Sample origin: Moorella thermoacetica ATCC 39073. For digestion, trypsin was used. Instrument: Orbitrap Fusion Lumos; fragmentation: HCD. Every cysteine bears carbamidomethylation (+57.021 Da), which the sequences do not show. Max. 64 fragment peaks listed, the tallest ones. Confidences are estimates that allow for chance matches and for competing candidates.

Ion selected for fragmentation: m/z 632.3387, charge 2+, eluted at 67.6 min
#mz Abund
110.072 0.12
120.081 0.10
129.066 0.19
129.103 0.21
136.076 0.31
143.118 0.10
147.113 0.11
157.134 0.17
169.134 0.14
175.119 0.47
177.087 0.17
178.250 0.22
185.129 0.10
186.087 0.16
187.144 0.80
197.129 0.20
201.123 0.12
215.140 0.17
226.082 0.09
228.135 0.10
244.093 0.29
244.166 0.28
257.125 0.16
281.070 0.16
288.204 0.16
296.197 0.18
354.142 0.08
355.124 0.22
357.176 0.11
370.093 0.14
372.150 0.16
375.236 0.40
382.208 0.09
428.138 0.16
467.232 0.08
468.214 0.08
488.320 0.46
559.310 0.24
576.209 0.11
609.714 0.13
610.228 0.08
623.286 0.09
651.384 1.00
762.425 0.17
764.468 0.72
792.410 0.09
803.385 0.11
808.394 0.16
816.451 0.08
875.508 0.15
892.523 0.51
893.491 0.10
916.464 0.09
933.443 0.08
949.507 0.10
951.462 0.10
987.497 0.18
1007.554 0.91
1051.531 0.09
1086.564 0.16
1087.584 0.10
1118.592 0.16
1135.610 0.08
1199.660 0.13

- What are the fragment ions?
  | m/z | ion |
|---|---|
| 651.384 | y5 |
| 1007.554 | y8 |
| 764.468 | y6 |
| 892.523 | y7 |
| 175.119 | y1 |
| 488.320 | y4 |
| 375.236 | y3 |
| 136.076 | Imm-Y |
| 244.093 | QD internal |
| 559.310 | y9-H2O^2 |
| 355.124 | b4-NH3 |
| 129.066 | b2 |
| 372.150 | b4 |
| 1118.592 | y9-NH3 |
| 257.125 | b3 |
| 288.204 | y2 |
| 875.508 | y7-NH3 |
| 201.123 | LS internal |
| 357.176 | DQL internal |
| 1135.610 | y9 |
| 354.142 | b4-H2O |

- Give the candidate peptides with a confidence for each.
  GAQDQLYLSLR
Certainty: 0.99
Runners-up: -